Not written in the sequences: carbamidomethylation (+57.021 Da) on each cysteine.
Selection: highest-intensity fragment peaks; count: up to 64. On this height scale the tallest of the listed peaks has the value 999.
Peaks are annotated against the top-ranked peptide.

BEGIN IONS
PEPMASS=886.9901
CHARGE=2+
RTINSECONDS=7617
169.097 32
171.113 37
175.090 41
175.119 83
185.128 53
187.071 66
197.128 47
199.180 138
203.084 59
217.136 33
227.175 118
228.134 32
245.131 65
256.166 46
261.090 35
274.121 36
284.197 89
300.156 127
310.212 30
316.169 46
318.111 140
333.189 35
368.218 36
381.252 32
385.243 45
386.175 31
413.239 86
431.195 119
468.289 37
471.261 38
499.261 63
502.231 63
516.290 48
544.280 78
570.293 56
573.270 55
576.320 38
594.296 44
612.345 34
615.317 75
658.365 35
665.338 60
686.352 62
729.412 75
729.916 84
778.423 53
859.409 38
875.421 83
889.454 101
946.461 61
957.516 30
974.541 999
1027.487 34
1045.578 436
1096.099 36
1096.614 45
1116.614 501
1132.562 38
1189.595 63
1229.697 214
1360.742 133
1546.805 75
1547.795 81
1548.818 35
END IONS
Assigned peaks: int. AP at 169.097, int. LG at 171.113, y1 at 175.119, int. LA at 185.128, int. GE at 187.071, int. PV at 197.128, a2 at 199.180, int. ML-CO at 217.136, b2 at 227.175, int. ML at 245.131, int. LAA at 256.166, int. EM at 261.090, b3 at 284.197, int. LGE at 300.156, int. PVI at 310.212, int. MLA at 316.169, int. GEM at 318.111, int. APVI at 381.252, a4 at 385.243, b4 at 413.239, int. LGEM at 431.195, b5 at 544.280, y5 at 594.296, y6 at 665.338, y7 at 778.423, y9-NH3 at 957.516, y9 at 974.541, y10 at 1045.578, y11 at 1116.614, y12 at 1229.697, y13 at 1360.742, y15 at 1546.805
Top candidate: LLGEMLAAPVIAANFSR
How sure: 0.99
Modifications: none
Elemental formula: C80H133N21O22S
Calculated mass: 1771.9655 Da
Precursor error: +0.1 ppm
Matched intensity: 71%
Backbone bonds with an ion: 11 of 16
Species: Ruegeria pomeroyi
Observed mass: 1771.966 Da
Further peaks fit a co-eluting peptide: MAASAADVINLDLEDSVAPSDKDSAR/3 at m/z 887.76, with b2 at 203.084, b3 at 274.121, y3 at 333.189, y8 at 875.421, y9 at 946.461, y11 at 1132.562

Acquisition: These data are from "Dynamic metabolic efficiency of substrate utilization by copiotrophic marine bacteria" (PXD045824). Organisms in this study: Alteromonas macleodii and Ruegeria pomeroyi DSS-3. Experimental condition: strain: DSS-3; material: cells; medium: acetate. Enzymatic digestion was performed using trypsin. Mass spectrometer used: Orbitrap Fusion.